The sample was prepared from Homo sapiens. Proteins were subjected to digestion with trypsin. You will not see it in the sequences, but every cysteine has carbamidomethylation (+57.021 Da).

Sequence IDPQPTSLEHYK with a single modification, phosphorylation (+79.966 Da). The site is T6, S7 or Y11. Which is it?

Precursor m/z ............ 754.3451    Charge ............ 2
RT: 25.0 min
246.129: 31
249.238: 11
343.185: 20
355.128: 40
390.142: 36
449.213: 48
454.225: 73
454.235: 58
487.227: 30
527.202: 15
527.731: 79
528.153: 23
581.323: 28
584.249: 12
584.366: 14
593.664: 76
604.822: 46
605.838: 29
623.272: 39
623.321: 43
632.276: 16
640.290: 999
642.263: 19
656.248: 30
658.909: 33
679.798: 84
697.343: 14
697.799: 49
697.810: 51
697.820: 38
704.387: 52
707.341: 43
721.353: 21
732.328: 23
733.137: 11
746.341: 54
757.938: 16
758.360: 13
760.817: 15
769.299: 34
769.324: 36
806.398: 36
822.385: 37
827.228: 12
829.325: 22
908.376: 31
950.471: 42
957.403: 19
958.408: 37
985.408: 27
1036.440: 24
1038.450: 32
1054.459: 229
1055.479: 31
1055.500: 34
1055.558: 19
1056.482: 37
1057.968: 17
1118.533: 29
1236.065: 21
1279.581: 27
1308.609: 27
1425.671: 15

The site is Y11, and the peptide is written IDPQPTSLEHY[Phospho]K. What is seen for y2 at 390.142, y4 at 656.248 and y5 at 769.324 fits Y11 and does not fit S7. There is a fit between y2 at 390.142, y4 at 656.248 and y5 at 769.324 and Y11, and none between y2 at 390.142, y4 at 656.248 and y5 at 769.324 and T6.

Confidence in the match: 0.99
What each peak is:
y2: 390.142
b4: 454.225
y3: 527.202
y8++: 527.731
y10++: 640.290
y4: 656.248
y11++: 697.799
b7-H2O: 721.353
y5: 769.324
y7: 957.403
y8-H2O: 1036.440
y8: 1054.459
b10: 1118.533
y10: 1279.581